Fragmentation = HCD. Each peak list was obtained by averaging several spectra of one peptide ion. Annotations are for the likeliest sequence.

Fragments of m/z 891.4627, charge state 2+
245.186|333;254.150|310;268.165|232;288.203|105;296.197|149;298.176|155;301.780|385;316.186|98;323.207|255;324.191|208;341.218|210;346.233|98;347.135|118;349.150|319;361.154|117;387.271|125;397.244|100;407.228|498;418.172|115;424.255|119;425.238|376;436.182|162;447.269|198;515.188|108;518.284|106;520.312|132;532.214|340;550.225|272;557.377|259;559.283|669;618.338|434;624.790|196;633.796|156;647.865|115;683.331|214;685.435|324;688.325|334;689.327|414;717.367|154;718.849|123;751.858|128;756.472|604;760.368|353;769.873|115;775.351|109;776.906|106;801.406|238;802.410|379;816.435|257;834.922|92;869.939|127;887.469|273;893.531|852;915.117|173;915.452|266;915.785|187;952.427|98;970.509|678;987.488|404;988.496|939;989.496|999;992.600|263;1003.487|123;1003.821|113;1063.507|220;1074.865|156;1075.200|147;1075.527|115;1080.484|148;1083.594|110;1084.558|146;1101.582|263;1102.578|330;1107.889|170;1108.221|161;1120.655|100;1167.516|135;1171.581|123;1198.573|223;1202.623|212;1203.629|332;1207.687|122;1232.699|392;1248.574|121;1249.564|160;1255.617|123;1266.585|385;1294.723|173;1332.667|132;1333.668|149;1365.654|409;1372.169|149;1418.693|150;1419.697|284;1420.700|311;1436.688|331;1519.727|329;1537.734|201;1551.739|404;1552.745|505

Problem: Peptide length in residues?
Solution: It has 18 residues.

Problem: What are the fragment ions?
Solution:
ion	m/z
y2	245.186
y3	346.233
b3	349.150
b4-18	418.172
b4	436.182
b5-18	532.214
b5	550.225
b13-18^2+	624.790
b13^2+	633.796
b14^2+	683.331
b15^2+	718.849
b16-18^2+	760.368
b9	952.427
b11	1080.484
b12	1167.516
y13	1232.699
b13-18	1248.574
b13-17	1249.564
b13	1266.585
b14	1365.654
b15	1436.688
b16-18	1519.727
b16	1537.734

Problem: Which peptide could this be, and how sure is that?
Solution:
* ANYSNPPAHGASVVATIL (99%)